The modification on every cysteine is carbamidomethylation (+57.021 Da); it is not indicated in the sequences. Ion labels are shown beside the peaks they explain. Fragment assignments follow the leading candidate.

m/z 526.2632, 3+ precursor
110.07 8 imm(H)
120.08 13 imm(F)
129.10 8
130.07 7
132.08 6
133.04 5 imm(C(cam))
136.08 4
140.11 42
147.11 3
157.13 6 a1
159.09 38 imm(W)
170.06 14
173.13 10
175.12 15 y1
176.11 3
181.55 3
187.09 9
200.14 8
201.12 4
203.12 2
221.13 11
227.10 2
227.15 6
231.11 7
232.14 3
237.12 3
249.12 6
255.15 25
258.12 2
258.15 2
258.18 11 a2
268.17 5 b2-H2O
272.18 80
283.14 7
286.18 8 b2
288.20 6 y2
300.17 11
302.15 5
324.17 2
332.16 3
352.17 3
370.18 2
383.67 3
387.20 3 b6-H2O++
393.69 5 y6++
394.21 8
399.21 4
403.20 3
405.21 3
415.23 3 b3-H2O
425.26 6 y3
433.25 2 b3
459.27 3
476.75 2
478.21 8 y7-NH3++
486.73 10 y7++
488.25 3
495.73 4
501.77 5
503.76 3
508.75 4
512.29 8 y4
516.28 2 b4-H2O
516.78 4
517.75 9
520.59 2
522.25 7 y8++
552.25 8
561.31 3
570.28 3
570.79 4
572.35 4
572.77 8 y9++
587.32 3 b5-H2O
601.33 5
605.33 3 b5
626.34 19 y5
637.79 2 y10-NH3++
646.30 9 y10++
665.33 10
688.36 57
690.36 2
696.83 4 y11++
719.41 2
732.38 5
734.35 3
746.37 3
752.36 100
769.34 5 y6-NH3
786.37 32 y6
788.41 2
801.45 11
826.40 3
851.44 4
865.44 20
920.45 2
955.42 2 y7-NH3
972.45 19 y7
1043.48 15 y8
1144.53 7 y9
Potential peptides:
1) K[+56.0262]TFTAWCNSHLR - 0.85
Modifications: propionylation on K1 | Elemental formula: C70H105N21O19S | Calculated monoisotopic mass: 1575.7616 Da | Mass error: +3.9 ppm | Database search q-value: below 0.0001 | Order taken from the database: none

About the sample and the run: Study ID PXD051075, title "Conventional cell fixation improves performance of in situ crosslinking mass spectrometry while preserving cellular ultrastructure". Organisms in this study: Escherichia coli and Homo sapiens. Recorded for this sample: strain: A549; material: cells; treatment: no fixation; dose: 1 mM labeling reagent; time: 30 min labeling; medium: Ham's F-12K with 10% FBS. Digestion of the proteins employed trypsin. Instrument used: Orbitrap Eclipse. Fragmentation used: HCD.